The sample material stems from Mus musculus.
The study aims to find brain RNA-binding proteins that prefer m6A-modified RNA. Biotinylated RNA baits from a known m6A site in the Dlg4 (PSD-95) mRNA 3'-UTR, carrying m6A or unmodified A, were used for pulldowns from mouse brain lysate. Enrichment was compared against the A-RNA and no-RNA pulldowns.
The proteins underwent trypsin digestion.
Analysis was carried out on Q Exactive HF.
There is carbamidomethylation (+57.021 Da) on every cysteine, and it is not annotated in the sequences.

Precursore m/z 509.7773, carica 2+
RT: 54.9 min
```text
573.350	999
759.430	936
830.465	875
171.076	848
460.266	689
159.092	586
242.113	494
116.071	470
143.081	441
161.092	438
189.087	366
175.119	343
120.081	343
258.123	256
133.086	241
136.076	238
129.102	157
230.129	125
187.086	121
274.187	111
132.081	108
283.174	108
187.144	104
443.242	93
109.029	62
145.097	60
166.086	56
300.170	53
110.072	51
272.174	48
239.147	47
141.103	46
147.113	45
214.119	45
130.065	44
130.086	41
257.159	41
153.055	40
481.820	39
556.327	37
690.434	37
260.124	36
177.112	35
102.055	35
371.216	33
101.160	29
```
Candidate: STAWLWVR (0.99)
Theoretical neutral mass: 1017.5396 Da
Precursor mass error: +0.4 ppm
Matched intensity: 71%
Backbone bonds with an ion: 6 of 7
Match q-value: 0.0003
Protein match: Focadhesin (Focad, A2AKG8)
Species: Mus musculus
Measured neutral mass: 1017.540 Da
Peak annotations:
* 573.35 = y4+
* 759.43 = y5+
* 830.47 = y6+
* 171.08 = b2-H2O+
* 460.27 = y3+
* 159.09 = immonium W
* 242.11 = b3-H2O+
* 161.09 = a2+
* 189.09 = b2+
* 175.12 = y1+
* 258.12 = internal AW
* 230.13 = internal AW-CO
* 274.19 = y2+
* 443.24 = y3-NH3+
* 300.17 = internal WL
* 272.17 = internal WL-CO
* 257.16 = y2-NH3+
* 556.33 = y4-NH3+
* 260.12 = b3+